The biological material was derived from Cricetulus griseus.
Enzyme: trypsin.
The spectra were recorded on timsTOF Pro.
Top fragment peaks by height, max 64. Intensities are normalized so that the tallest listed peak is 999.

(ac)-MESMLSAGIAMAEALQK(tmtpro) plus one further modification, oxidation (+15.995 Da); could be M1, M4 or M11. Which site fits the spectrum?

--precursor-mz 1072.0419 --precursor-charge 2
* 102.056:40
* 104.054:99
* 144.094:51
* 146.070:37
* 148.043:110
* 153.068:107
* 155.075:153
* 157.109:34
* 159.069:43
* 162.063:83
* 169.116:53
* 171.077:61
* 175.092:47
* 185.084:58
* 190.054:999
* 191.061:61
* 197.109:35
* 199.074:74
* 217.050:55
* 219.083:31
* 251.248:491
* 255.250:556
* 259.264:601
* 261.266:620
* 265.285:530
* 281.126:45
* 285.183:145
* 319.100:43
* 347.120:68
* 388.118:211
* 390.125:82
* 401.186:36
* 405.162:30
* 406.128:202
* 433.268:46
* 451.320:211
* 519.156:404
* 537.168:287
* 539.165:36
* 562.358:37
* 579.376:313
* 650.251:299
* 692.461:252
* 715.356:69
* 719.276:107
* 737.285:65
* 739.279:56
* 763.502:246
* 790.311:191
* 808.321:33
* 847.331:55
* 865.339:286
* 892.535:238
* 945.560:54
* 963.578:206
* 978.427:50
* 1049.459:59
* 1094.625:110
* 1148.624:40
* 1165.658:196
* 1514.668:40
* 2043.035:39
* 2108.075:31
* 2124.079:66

The signal assigned to b1 at 190.054, b2 at 319.100 and b3 at 406.128 is compatible with M1 and not with M4. Agreement with b1 at 190.054, b4 at 537.168 and b5 at 650.251 is found for M1 but not for M11. Modification site M1, peptide (ac)-M(ox)ESMLSAGIAMAEALQK(tmtpro).

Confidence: firm, 99%
Annotated peaks:
* 102.056 = immonium E
* 104.054 = immonium M
* 190.054 = b1
* 319.100 = b2
* 388.118 = b3-H2O
* 406.128 = b3
* 451.320 = y1
* 519.156 = b4-H2O
* 537.168 = b4
* 562.358 = y2-NH3
* 579.376 = y2
* 650.251 = b5
* 692.461 = y3
* 719.276 = b6-H2O
* 737.285 = b6
* 763.502 = y4
* 790.311 = b7-H2O
* 808.321 = b7
* 847.331 = b8-H2O
* 865.339 = b8
* 892.535 = y5
* 945.560 = y6-H2O
* 963.578 = y6
* 978.427 = b9
* 1049.459 = b10
* 1094.625 = y7
* 1148.624 = y8-NH3
* 1165.658 = y8